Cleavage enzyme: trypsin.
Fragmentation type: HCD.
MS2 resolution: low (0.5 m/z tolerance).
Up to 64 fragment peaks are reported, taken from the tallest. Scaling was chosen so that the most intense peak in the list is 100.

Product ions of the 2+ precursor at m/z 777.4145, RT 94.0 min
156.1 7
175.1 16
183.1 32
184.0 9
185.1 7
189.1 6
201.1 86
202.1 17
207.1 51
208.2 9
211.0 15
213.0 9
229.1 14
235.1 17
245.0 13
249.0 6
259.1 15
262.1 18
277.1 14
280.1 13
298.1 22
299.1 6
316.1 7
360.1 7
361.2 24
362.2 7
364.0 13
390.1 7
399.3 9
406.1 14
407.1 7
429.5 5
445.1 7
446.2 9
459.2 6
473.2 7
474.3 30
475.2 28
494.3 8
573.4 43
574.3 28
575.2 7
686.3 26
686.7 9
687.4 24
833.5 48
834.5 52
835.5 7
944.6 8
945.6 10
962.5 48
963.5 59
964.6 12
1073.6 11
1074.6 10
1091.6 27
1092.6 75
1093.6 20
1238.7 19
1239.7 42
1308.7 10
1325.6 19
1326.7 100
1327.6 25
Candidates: {"EVSFEEFIVLVSR": "near certain"}
PTMs: none
Ion assignments: {"y1": 175.1, "a2": 201.1, "b2-18": 211.0, "b2": 229.1, "y2-17": 245.0, "y2": 262.1, "b3-18": 298.1, "b3": 316.1, "y3": 361.2, "y3 isotope": 362.2, "b4-18": 445.1, "b4-17": 446.2, "y4": 474.3, "y5": 573.4, "y6": 686.3, "y7": 833.5, "y8-18": 944.6, "y8-17": 945.6, "y8": 962.5, "y9-18": 1073.6, "y9": 1091.6, "y10": 1238.7, "y11-17": 1308.7, "y11": 1325.6}